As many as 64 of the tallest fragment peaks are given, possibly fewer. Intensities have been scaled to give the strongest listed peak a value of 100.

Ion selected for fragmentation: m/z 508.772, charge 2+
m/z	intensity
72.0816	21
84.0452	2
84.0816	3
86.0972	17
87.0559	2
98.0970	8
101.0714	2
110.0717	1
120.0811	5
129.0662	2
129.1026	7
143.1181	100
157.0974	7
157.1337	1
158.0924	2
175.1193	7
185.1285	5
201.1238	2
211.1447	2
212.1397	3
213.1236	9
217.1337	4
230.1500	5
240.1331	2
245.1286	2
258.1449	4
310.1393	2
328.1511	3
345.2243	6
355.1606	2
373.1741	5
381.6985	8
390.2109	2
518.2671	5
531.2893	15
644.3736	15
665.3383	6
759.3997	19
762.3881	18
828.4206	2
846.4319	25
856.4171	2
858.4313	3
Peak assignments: 175.12 [y1 +R], 345.22 [y3 +GI], 531.29 [y5 +GE], 644.37 [y6 +I], 759.40 [y7 +D], 846.43 [y8 +S], 258.14 [b2 +[Carbamidomethyl]-LS], 373.17 [b3 +D], 158.09 [y1-NH3], 828.42 [y8-H2O], 240.13 [b2-H2O], 355.16 [b3-H2O], 143.12 [a1], 230.15 [a2], 84.05 [imm(E-H2O)], 86.10 [imm(L/I)]
Likeliest peptide: [Carbamidomethyl]-LSDIGEGIR (prob. 0.85)
Chemical formula: C42H73N13O16 | Calculated monoisotopic mass: 1015.5298 Da | Cleavages seen: 6 of 8 | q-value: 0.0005 | Protein match: Lipoamide acyltransferase component of branched-chain alpha-keto acid dehydrogenase complex, mitochondrial (DBT, P11182) | Species: Homo sapiens | Measured neutral mass: 1015.529 Da

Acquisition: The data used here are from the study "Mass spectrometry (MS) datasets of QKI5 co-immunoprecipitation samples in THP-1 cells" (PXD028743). The sample was sourced from Homo sapiens. Sample details: strain: THP-1; material: nuclear lysate; treatment: anti-QKI5 immunoprecipitation. The proteins were cleaved with trypsin. Instrument: Q Exactive (fragmentation by HCD).